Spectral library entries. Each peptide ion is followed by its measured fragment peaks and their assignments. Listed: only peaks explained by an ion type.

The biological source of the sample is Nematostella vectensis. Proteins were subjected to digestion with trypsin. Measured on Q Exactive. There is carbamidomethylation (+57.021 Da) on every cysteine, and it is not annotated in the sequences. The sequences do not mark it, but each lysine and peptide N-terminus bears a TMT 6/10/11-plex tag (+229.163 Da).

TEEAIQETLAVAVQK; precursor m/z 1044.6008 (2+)
	101.071/45 (imm Q)
	230.169/999 (tag ion)
	303.222/66 (a1)
	331.216/159 (b1)
	376.274/550 (y1)
	432.264/76 (a2)
	460.259/271 (b2)
	487.305/53 (y2-NH3)
	504.332/455 (y2)
	561.306/122 (a3)
	589.301/457 (b3)
	603.400/285 (y3)
	632.344/90 (a4)
	660.337/592 (b4)
	674.437/440 (y4)
	745.427/86 (a5)
	773.423/452 (b5)
	773.506/162 (y5)
	844.542/246 (y6)
	901.479/252 (b6)
	957.625/86 (y7)
	1030.520/244 (b7)
	1058.676/121 (y8)
	1113.560/130 (b8-H2O)
	1131.570/220 (b8)
	1187.716/66 (y9)
	1226.644/99 (b9-H2O)
	1244.653/127 (b9)
	1315.692/150 (b10)
	1315.783/47 (y10)
	1414.759/77 (b11)
	1485.793/69 (b12)
Confidence in the match: 99%

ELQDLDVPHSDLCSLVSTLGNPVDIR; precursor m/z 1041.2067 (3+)
	110.071/155 (imm H)
	175.118/214 (y1)
	201.122/30 (internal SL)
	207.123/164 (internal PH-CO)
	229.118/44 (internal DL)
	230.169/118 (tag ion)
	235.118/310 (internal PH)
	271.175/36 (y2-NH3)
	288.202/988 (y2)
	312.154/55 (internal DVP)
	322.150/48 (internal PHS)
	331.217/33 (a1)
	340.124/38 (internal HSD)
	359.211/135 (b1)
	403.229/38 (y3)
	437.177/198 (internal PHSD)
	472.296/96 (b2)
	550.260/55 (internal PHSDL)
	582.322/37 (y5-NH3)
	599.349/111 (y5)
	710.290/37 (internal PHSDLC)
	713.392/37 (y6)
	715.379/309 (b4)
	770.412/137 (y7)
	828.463/89 (b5)
	883.495/71 (y8)
	943.490/999 (b6)
	984.544/88 (y9)
	1071.575/283 (y10)
	1170.644/173 (y11)
	1276.669/119 (b9)
	1283.729/57 (y12)
	1363.703/47 (b10)
	1370.761/94 (y13)
	1460.718/50 (b11-H2O)
	1478.727/243 (b11)
	1530.788/90 (y14)
	1563.816/36 (a12)
	1591.811/103 (b12)
	1643.874/41 (y15)
	1723.848/37 (a13)
	1751.840/62 (b13)
	1820.862/105 (b14-H2O)
	1838.872/52 (b14)
	1845.929/49 (y17)
	1933.941/53 (b15-H2O)
	1951.956/34 (b15)
	2051.028/36 (b16)
	2080.042/35 (y19)
Confidence in the match: 99%

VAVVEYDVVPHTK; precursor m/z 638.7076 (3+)
	102.055/118 (imm E)
	110.071/219 (imm H)
	136.075/390 (imm Y)
	171.112/15 (internal AV)
	187.107/28 (internal DV-CO)
	207.123/102 (internal PH-CO)
	215.102/14 (internal DV)
	229.117/51 (internal VE)
	230.169/234 (tag ion)
	235.118/493 (internal PH)
	239.113/29 (internal HT)
	251.102/14 (internal YD-CO)
	279.096/178 (internal YD)
	301.242/55 (a1)
	329.237/116 (b1)
	336.165/21 (internal PHT)
	372.280/14 (a2)
	376.274/298 (y1)
	390.128/78 (internal EYD-H2O)
	400.274/176 (b2)
	408.139/51 (internal EYD)
	459.311/160 (y2-H2O)
	471.347/37 (a3)
	477.322/731 (y2)
	499.342/432 (b3)
	507.207/33 (internal VEYD)
	570.415/20 (a4)
	596.369/342 (y3-H2O)
	598.410/412 (b4)
	614.380/531 (y3)
	693.422/295 (y4-H2O)
	699.458/29 (a5)
	711.432/999 (y4)
	727.452/589 (b5)
	810.499/43 (y5)
	890.514/81 (b6)
	1005.541/799 (b7)
	1076.614/33 (a8)
	1104.609/166 (b8)
	1203.677/31 (b9)
Confidence in the match: 99%

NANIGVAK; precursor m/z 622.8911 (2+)
	230.169/999 (tag ion)
	316.217/125 (a1)
	344.212/397 (b1)
	376.274/399 (y1)
	387.254/171 (a2)
	415.249/260 (b2)
	447.311/450 (y2)
	501.296/88 (a3)
	512.265/36 (b3-NH3)
	529.291/645 (b3)
	546.380/113 (y3)
	603.401/704 (y4)
	613.883/77 (prec-H2O^2)
	642.375/268 (b4)
	682.369/30 (b5-NH3)
	699.396/311 (b5)
	716.484/211 (y5)
	770.468/116 (a6)
	798.464/283 (b6)
	813.503/29 (y6-NH3)
	830.526/211 (y6)
	869.500/168 (b7)
	901.564/198 (y7)
Confidence in the match: 99%

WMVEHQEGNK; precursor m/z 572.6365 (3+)
	101.071/118 (imm Q)
	102.055/56 (imm E)
	110.071/999 (imm H)
	230.113/20 (internal QE-CO)
	230.169/398 (tag ion)
	258.107/20 (internal QE)
	266.124/58 (internal HQ)
	376.274/130 (y1)
	377.156/17 (internal EHQ-H2O)
	388.253/24 (a1)
	395.166/16 (internal EHQ)
	416.248/101 (b1)
	473.290/18 (y2-NH3)
	490.317/63 (y2)
	519.293/25 (a2)
	530.312/18 (y3-NH3)
	547.289/215 (b2)
	547.338/304 (y3)
	618.361/34 (a3)
	646.356/225 (b3)
	658.369/52 (y4-H2O)
	676.380/266 (y4)
	747.403/73 (a4)
	775.397/519 (b4)
	786.427/103 (y5-H2O)
	787.411/95 (y5-NH3)
	804.437/93 (y5)
	884.461/76 (a5)
	894.447/15 (b5-H2O)
	912.456/236 (b5)
	941.496/63 (y6)
	1012.520/26 (a6)
	1040.515/106 (b6)
	1169.554/29 (b7)
Confidence in the match: 99%

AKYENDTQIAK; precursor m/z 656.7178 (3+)
	101.071/71 (imm Q)
	230.113/47 (internal TQ)
	230.169/788 (tag ion)
	273.211/59 (a1)
	301.206/82 (b1)
	376.274/395 (y1)
	447.311/767 (y2)
	560.395/390 (y3)
	630.468/72 (a2)
	650.711/85 (prec-H2O^3)
	658.463/132 (b2)
	670.442/49 (y4-H2O)
	671.426/73 (y4-NH3)
	688.452/135 (y4)
	789.500/278 (y5)
	793.531/91 (a3)
	821.525/73 (b3)
	904.528/41 (y6)
	922.573/120 (a4)
	950.568/241 (b4)
	1018.570/58 (y7)
	1064.613/115 (b5)
	1179.637/999 (b6)
	1252.690/70 (a7)
	1262.673/78 (b7-H2O)
	1280.685/245 (b7)
	1380.748/171 (a8)
	1390.731/104 (b8-H2O)
	1408.742/491 (b8)
	1521.827/92 (b9)
	1592.865/53 (b10)
Confidence in the match: 99%